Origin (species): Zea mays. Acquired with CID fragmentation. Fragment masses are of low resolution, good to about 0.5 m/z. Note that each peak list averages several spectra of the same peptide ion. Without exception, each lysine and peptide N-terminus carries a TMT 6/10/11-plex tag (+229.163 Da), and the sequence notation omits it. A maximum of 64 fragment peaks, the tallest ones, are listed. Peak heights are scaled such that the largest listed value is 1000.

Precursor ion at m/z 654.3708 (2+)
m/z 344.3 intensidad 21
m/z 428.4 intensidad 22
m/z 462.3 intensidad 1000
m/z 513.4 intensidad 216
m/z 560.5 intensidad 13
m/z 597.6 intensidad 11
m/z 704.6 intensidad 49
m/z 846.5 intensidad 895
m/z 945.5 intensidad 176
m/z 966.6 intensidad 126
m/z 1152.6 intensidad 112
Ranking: {"IGLAFDVMGR": "fairly high"}
Theoretical neutral mass: 1306.7270 Da
Matched intensity: 87%
Order not shown by the fragments: I1-L3, A4-D6, M8-R10
What each peak is:
462.3 → y4
513.4 → b3
846.5 → b6
945.5 → b7